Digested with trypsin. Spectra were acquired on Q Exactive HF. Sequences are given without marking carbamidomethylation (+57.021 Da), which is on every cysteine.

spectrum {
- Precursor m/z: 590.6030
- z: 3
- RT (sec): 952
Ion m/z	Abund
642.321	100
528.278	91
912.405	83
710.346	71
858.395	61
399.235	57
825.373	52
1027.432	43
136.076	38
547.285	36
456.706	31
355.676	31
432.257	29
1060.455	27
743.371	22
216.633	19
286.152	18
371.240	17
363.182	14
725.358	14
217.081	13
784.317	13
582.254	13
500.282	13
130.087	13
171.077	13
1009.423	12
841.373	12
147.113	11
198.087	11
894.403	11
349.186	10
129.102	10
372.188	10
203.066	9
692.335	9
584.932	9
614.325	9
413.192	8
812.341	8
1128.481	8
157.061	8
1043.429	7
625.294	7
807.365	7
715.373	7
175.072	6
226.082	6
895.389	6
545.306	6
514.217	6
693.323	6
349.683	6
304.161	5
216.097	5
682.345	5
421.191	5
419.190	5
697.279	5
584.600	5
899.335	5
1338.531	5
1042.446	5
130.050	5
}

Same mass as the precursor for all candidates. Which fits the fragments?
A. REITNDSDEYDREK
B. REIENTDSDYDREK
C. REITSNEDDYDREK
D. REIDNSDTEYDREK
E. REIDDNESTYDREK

(B)

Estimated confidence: secure, 99%
Ion assignments:
y1-H2O	129.102
y1-NH3	130.087
Imm-Y	136.076
y1	147.113
internal-DS-CO	175.072
internal-NT-H2O	198.087
internal-DS	203.066
internal-NT	216.097
y3++	216.633
internal-TD	217.081
b2	286.152
y5++	355.676
b6-H2O++	363.182
a3	371.240
b6++	372.188
b3	399.235
y6++	413.192
b7-NH3++	421.191
y3	432.257
y7++	456.706
a4	500.282
y8++	514.217
b4	528.278
y4	547.285
parent-H2O+++	584.600
parent-NH3+++	584.932
a5	614.325
b5-NH3	625.294
b5	642.321
y5-H2O	692.335
y5-NH3	693.323
y5	710.346
a6	715.373
b6-H2O	725.358
b6	743.371
b13++	812.341
y6	825.373
b7-NH3	841.373
b7	858.395
y7-H2O	894.403
y7	912.405
y8-H2O	1009.423
y8	1027.432
b9-H2O	1042.446
b9-NH3	1043.429
b9	1060.455
y9	1128.481